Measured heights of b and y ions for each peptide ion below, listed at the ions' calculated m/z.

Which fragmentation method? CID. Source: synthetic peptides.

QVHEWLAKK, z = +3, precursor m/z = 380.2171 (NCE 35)
147.1128	17 y1
323.2078	50 y5 2+
346.2449	33 y3
387.7291	50 y6 2+
456.2585	100 y7 2+
459.3289	33 y4
496.7693	50 b8 2+
505.7927	50 y8 2+

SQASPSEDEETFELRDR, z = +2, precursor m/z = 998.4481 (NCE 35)
374.1670	8 b4
446.2470	2 y3
471.2198	5 b5
533.2698	8 y8 2+
558.2518	8 b6
559.3311	22 y4
597.7911	52 y9 2+
655.3046	27 y10 2+
687.2944	12 b7
688.3737	8 y5
719.8259	5 y11 2+
763.3419	10 y12 2+
802.3214	48 b8
811.8683	32 y13 2+
835.4421	15 y6
853.8788	5 b15 2+
855.3843	43 y14 2+
890.9028	32 y15 2+
911.3923	12 b16 2+
931.3640	10 b9
936.4897	35 y7
954.9321	20 y16 2+
1060.4065	8 b10
1065.5323	18 y8
1161.4542	2 b11
1194.5750	100 y9
1309.6019	15 y10
1437.5652	10 b13
1438.6445	8 y11
1706.7504	8 b15
1821.7773	67 b16

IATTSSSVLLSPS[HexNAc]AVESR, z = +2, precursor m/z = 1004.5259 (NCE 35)
391.1936	6 y3
474.2558	1 b5
490.2620	3 y4
561.2878	3 b6
648.3199	2 b7
680.8696	1 y11 2+
747.3883	13 b8
811.4176	12 y14 2+
851.4105	2 y6
860.4724	22 b9
861.9415	6 y15 2+
912.4653	5 y16 2+
947.9838	4 y17 2+
948.4633	59 y7
973.5565	53 b10
1035.4952	100 y8
1060.5885	23 b11
1148.5793	30 y9
1157.6412	7 b12
1261.6635	46 y10
1360.7318	7 y11
1447.7527	6 b13
1534.7959	5 y13
1617.8582	2 b15
1621.8279	2 y14
1746.9008	2 b16

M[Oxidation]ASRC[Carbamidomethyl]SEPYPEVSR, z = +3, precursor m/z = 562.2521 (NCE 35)
219.0798	2 b2
262.1510	3 y2
294.1610	35 y5 2+
355.1414	3 b6 2+
361.2194	5 y3
375.6927	1 y6 2+
419.6628	59 b7 2+
424.2191	68 y7 2+
462.2129	2 b4
468.1891	31 b8 2+
490.2620	7 y4
532.2563	1 y9 2+
549.7208	61 b9 2+
587.3148	100 y5
598.2472	3 b10 2+
622.2436	2 b5
662.7684	1 b11 2+
690.3223	1 y11 2+
709.2756	3 b6
712.3027	2 b12 2+
733.8383	9 y12 2+
750.3781	7 y6
769.3568	2 y13 2+
838.3182	61 b7
847.4308	51 y7
1098.4343	11 b9

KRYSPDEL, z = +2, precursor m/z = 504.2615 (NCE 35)
261.1445	4 y2
268.1530	2 b4 2+
285.2033	4 b2
374.1928	29 b6 2+
438.7141	100 b7 2+
440.2140	1 y7 2+
448.2667	34 b3
473.2242	16 y4
535.2987	7 b4
560.2562	2 y5
632.3515	3 b5
723.3196	1 y6
747.3784	40 b6
876.4210	7 b7
879.4207	3 y7

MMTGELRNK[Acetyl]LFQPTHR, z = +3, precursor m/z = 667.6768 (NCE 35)
255.6428	2 y4 2+
263.0883	6 b2
312.1779	1 y2
364.1359	3 b3
393.2063	4 y6 2+
413.2256	1 y3
449.7483	2 y7 2+
510.2783	39 y4
534.8011	2 y8 2+
550.2000	2 b5
552.2704	9 b9 2+
591.8226	3 y9 2+
608.8125	9 b10 2+
638.3369	17 y5
682.3467	5 b11 2+
726.4152	13 y11 2+
746.3760	13 b12 2+
785.4053	28 y6
790.9364	6 y12 2+
794.9023	1 b13 2+
819.3851	35 b7
845.4262	1 b14 2+
869.9710	100 y14 2+
898.4894	8 y7
913.9556	3 b15 2+
933.4281	2 b8
935.4913	27 y15 2+
1068.5948	1 y8
1103.5336	2 b9
1216.6177	7 b10
1363.6860	1 b11

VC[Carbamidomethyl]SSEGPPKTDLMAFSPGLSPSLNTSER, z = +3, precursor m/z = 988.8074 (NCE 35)
391.1936	1 y3
452.2302	2 y8 2+
492.2412	2 y4
495.7462	2 y9 2+
563.2130	2 b5
606.2842	6 y5
620.2344	8 b6
629.3253	74 y12 2+
672.8413	24 y13 2+
701.8207	2 b13 2+
719.3682	6 y6
737.3392	9 b14 2+
746.3755	6 y14 2+
781.8941	4 y15 2+
806.4003	5 y7
810.8735	11 b15 2+
814.3400	2 b8
847.4143	3 y16 2+
854.3895	36 b16 2+
903.4531	100 y8
903.9564	41 y17 2+
931.4266	5 b18 2+
942.4349	3 b9
961.4698	7 y18 2+
1031.4846	34 b20 2+
1043.4827	1 b10
1103.5691	9 y10
1123.5270	2 b22 2+
1124.5675	1 y21 2+
1158.5095	2 b11
1160.5906	12 y11
1173.0939	6 y22 2+
1180.0691	5 b23 2+
1201.6046	6 y23 2+
1237.0906	3 b24 2+
1257.6433	73 y12
1266.1260	2 y24 2+
1271.5936	3 b12
1287.6144	2 b25 2+
1309.6420	2 y25 2+
1344.6754	21 y13
1353.1580	2 y26 2+
1395.6517	2 b27 2+
1402.6342	4 b13
1473.6713	7 b14
1491.7438	4 y14
1562.7809	2 y15
1620.7396	10 b15
1707.7717	20 b16

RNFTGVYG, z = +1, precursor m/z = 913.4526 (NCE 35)
271.1513	3 b2
395.1925	1 y4
418.2197	9 b3
496.2402	2 y5
519.2674	19 b4
576.2889	21 b5
643.3086	9 y6
675.3573	33 b6
757.3515	8 y7
838.4206	100 b7

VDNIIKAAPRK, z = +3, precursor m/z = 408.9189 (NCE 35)
215.1026	10 b2
271.6741	3 y5 2+
329.1456	4 b3
335.7216	6 y6 2+
377.7265	3 b7 2+
392.2636	20 y7 2+
400.2667	24 y3
442.2296	8 b4
448.8056	10 y8 2+
471.3038	5 y4
505.8271	76 y9 2+
539.8220	2 b10 2+
542.3409	10 y5
555.3137	10 b5
563.3406	100 y10 2+
670.4359	2 y6
754.4457	2 b7

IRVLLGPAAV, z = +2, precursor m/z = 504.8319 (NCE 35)
189.1234	4 y2
270.1924	5 b2
326.7289	2 b6 2+
357.2133	5 y4
369.2609	3 b3
375.2552	4 b7 2+
410.7738	11 b8 2+
414.2347	16 y5
446.2924	100 b9 2+
448.2898	21 y9 2+
482.3449	26 b4
527.3188	7 y6
595.4290	21 b5
640.4028	1 y7
652.4504	6 b6
739.4713	6 y8
820.5403	14 b8
891.5775	14 b9

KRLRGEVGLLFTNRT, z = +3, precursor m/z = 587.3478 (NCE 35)
277.6979	2 b4 2+
306.2086	1 b5 2+
370.7299	11 b6 2+
390.2096	3 y3
398.2874	1 b3
420.2641	2 b7 2+
448.7749	3 b8 2+
491.2572	14 y4
505.3169	7 b9 2+
554.3885	100 b4
561.8589	10 b10 2+
575.3168	11 y10 2+
635.3931	10 b11 2+
638.3256	18 y5
681.8781	1 y12 2+
685.9170	4 b12 2+
738.4201	9 y13 2+
740.4526	1 b6
742.9384	12 b13 2+
751.4097	15 y6
816.4706	4 y14 2+
820.9890	4 b14 2+
864.4938	2 y7
921.5153	4 y8
1020.5837	3 y9